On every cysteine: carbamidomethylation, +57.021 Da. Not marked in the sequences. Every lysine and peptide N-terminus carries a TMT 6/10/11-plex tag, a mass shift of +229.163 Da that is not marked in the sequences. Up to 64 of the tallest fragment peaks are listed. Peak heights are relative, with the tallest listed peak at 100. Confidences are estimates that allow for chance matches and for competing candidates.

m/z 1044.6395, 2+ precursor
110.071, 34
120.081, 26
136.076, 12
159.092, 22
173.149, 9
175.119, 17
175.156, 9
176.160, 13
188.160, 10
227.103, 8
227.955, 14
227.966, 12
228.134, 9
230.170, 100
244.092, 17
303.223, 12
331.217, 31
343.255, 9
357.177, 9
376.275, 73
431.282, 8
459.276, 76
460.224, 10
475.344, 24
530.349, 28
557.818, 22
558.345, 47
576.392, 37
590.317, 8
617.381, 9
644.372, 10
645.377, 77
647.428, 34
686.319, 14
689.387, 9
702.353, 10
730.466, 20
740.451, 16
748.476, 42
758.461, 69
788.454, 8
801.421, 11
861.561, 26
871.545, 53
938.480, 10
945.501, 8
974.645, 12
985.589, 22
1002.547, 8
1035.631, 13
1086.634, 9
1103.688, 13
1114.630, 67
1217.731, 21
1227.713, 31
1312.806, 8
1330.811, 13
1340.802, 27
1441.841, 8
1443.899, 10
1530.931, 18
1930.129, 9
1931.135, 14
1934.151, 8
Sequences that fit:
1) TQVSLLNELLTATVK | confident
Formula: C88[13C]8H168N20[15N]2O28
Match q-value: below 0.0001
Protein match: Probable elongation factor 1-delta (eEF1delta, Q9VL18)
Location: 86-100
Species: Drosophila melanogaster
Residues whose order the peaks leave open: none
Assigned peaks:
228.134  int. QV
230.170  whole tag
244.092  int. NE
303.223  a1+
331.217  b1+
357.177  int. LNE
376.275  y1+
431.282  a2+
459.276  b2+
475.344  y2+
530.349  a3+
558.345  b3+
576.392  y3+
617.381  a4+
645.377  b4+
647.428  y4+
730.466  y5-H2O+
740.451  b5-H2O+
748.476  y5+
758.461  b5+
861.561  y6+
871.545  b6+
974.645  y7+
985.589  b7+
1035.631  precursor-H2O++
1086.634  a8+
1103.688  y8+
1114.630  b8+
1217.731  y9+
1227.713  b9+
1312.806  y10-H2O+
1330.811  y10+
1340.802  b10+
1441.841  b11+
1443.899  y11+
1530.931  y12+

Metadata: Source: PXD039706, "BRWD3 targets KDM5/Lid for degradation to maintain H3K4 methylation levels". The sample was taken from Drosophila melanogaster. The protease here was trypsin. Instrument: Orbitrap Fusion; fragmentation: HCD.